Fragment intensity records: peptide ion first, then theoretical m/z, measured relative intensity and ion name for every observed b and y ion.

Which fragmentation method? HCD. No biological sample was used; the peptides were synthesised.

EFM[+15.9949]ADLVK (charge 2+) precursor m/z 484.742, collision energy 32
147.11 Th, 71 y1
246.18 Th, 31 y2
277.12 Th, 4 b2
346.69 Th, 17 y6(2+)
359.27 Th, 29 y3
420.22 Th, 14 y7(2+)
424.15 Th, 2 b3
474.29 Th, 35 y4
545.33 Th, 100 y5
610.22 Th, 1 b5
692.36 Th, 49 y6
839.43 Th, 2 y7

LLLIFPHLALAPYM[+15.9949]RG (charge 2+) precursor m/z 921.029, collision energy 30
227.18 Th, 78 b2
340.26 Th, 100 b3
453.34 Th, 24 b4
572.80 Th, 21 y10(2+)
600.41 Th, 9 b5
621.33 Th, 29 y11(2+)
639.29 Th, 21 y5
694.86 Th, 14 y12(2+)
710.33 Th, 21 y6
807.94 Th, 7 y14(2+)
823.41 Th, 17 y7
834.52 Th, 6 b7
864.49 Th, 6 y15(2+)
894.45 Th, 21 y8
947.61 Th, 6 b8
1007.53 Th, 14 y9
1144.59 Th, 10 y10
1241.65 Th, 69 y11
1388.71 Th, 26 y12

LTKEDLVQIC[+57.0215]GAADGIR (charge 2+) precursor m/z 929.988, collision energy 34
175.12 Th, 23 y1
215.14 Th, 5 b2
343.23 Th, 2 b3
345.22 Th, 100 y3
460.25 Th, 5 y4
472.28 Th, 13 b4
531.29 Th, 6 y5
587.30 Th, 20 b5
602.33 Th, 2 y6
659.35 Th, 15 y7
700.39 Th, 11 b6
799.46 Th, 5 b7
819.38 Th, 42 y8
822.92 Th, 6 y15(2+)
927.51 Th, 4 b8
932.46 Th, 39 y9
1060.52 Th, 63 y10
1159.59 Th, 42 y11
1272.67 Th, 17 y12
1387.70 Th, 21 y13
1516.74 Th, 15 y14

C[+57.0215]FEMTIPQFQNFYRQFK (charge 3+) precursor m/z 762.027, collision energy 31
147.11 Th, 6 y1
294.18 Th, 2 y2
308.11 Th, 22 b2
422.24 Th, 1 y3
437.15 Th, 29 b3
578.34 Th, 2 y4
703.35 Th, 4 y10(2+)
741.40 Th, 2 y5
751.88 Th, 100 y11(2+)
808.42 Th, 16 y12(2+)
858.95 Th, 14 y13(2+)
924.47 Th, 19 y14(2+)
988.99 Th, 25 y15(2+)
1002.52 Th, 7 y7
1062.52 Th, 4 y16(2+)
1130.57 Th, 5 y8
1277.64 Th, 6 y9
1502.75 Th, 22 y11

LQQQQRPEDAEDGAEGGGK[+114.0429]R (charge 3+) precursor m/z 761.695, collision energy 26
175.12 Th, 4 y1
242.15 Th, 42 b2
359.19 Th, 3 y6(2+)
370.21 Th, 8 b3
391.72 Th, 4 b6(2+)
394.70 Th, 3 y7(2+)
423.21 Th, 7 y8(2+)
474.28 Th, 6 y3
480.73 Th, 9 y9(2+)
498.27 Th, 5 b4
504.76 Th, 2 b8(2+)
531.30 Th, 13 y4
545.25 Th, 3 y10(2+)
562.28 Th, 10 b9(2+)
580.77 Th, 4 y11(2+)
588.32 Th, 67 y5
597.80 Th, 9 b10(2+)
626.33 Th, 6 b5
662.32 Th, 22 b11(2+)
717.36 Th, 52 y6
719.83 Th, 21 b12(2+)
748.34 Th, 20 b13(2+)
751.33 Th, 22 y14(2+)
782.43 Th, 19 b6
783.86 Th, 26 b14(2+)
788.40 Th, 12 y7
829.38 Th, 18 y15(2+)
845.42 Th, 30 y8
848.38 Th, 24 b15(2+)
876.89 Th, 5 b16(2+)
893.41 Th, 16 y16(2+)
957.44 Th, 31 y17(2+)
960.45 Th, 31 y9
1008.52 Th, 3 b8
1021.47 Th, 100 y18(2+)
1054.98 Th, 5 b19(2+)
1085.50 Th, 3 y19(2+)
1089.49 Th, 9 y10
1123.55 Th, 3 b9
1160.53 Th, 8 y11
1194.59 Th, 5 b10
1323.63 Th, 6 b11
1438.66 Th, 3 b12

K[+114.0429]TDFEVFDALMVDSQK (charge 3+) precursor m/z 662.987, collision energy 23
147.11 Th, 9 y1
354.17 Th, 8 y6(2+)
362.20 Th, 10 y3
410.72 Th, 6 y7(2+)
417.70 Th, 7 b6(2+)
477.23 Th, 23 y4
491.24 Th, 6 b7(2+)
548.75 Th, 31 b8(2+)
576.30 Th, 62 y5
577.28 Th, 23 y10(2+)
584.27 Th, 44 b9(2+)
626.82 Th, 7 y11(2+)
640.81 Th, 32 b10(2+)
706.33 Th, 16 b11(2+)
707.34 Th, 100 y6
735.33 Th, 21 b5
755.87 Th, 4 b12(2+)
820.42 Th, 37 y7
834.40 Th, 54 b6
891.46 Th, 19 y8
981.47 Th, 9 b7
1006.49 Th, 24 y9
1096.49 Th, 10 b8
1153.56 Th, 8 y10
1167.53 Th, 29 b9
1280.62 Th, 8 b10

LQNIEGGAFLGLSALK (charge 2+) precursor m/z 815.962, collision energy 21
147.11 Th, 9 y1
242.15 Th, 100 b2
260.20 Th, 9 y2
331.23 Th, 9 y3
356.19 Th, 79 b3
418.27 Th, 27 y4
469.28 Th, 76 b4
531.35 Th, 6 y5
588.37 Th, 33 y6
598.32 Th, 42 b5
655.34 Th, 9 b6
695.39 Th, 18 y14(2+)
701.46 Th, 15 y7
712.36 Th, 3 b7
759.42 Th, 12 y15(2+)
783.40 Th, 9 b8
848.52 Th, 21 y8
919.56 Th, 9 y9
930.47 Th, 6 b9
976.58 Th, 15 y10
1033.60 Th, 58 y11
1043.55 Th, 6 b10
1162.65 Th, 73 y12
1213.66 Th, 3 b12
1275.73 Th, 15 y13
1389.77 Th, 42 y14

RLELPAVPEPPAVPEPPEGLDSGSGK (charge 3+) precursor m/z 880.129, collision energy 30
204.13 Th, 2 y2
399.24 Th, 3 b3
435.22 Th, 9 y5
473.73 Th, 7 y10(2+)
512.32 Th, 6 b4
522.25 Th, 100 y11(2+)
550.25 Th, 4 y6
551.82 Th, 6 b10(2+)
600.34 Th, 5 b11(2+)
635.30 Th, 15 y13(2+)
680.41 Th, 10 b6
684.84 Th, 4 y14(2+)
720.35 Th, 10 y8
779.48 Th, 77 b7
817.41 Th, 47 y17(2+)
849.39 Th, 3 y9
876.53 Th, 1 b8
946.45 Th, 14 y10
1005.57 Th, 98 b9
1043.50 Th, 73 y11
1102.63 Th, 3 b10
1269.60 Th, 62 y13
1369.78 Th, 30 b13
1595.88 Th, 2 b15

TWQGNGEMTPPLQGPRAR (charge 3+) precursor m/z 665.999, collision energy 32
175.12 Th, 7 y1
288.13 Th, 36 b2
416.19 Th, 4 b3
447.77 Th, 2 y8(2+)
496.29 Th, 43 y9(2+)
546.82 Th, 19 y10(2+)
612.34 Th, 28 y11(2+)
676.86 Th, 11 y12(2+)
705.37 Th, 31 y13(2+)
762.39 Th, 17 y14(2+)
790.90 Th, 100 y15(2+)
854.93 Th, 81 y16(2+)
991.58 Th, 5 y9

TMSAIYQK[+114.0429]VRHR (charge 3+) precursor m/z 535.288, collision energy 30
175.12 Th, 3 y1
233.10 Th, 5 b2
312.18 Th, 1 y2
320.13 Th, 1 b3
469.28 Th, 2 y6(2+)
550.81 Th, 12 y7(2+)
607.35 Th, 10 y8(2+)
642.87 Th, 12 y9(2+)
686.38 Th, 100 y10(2+)
751.90 Th, 6 y11(2+)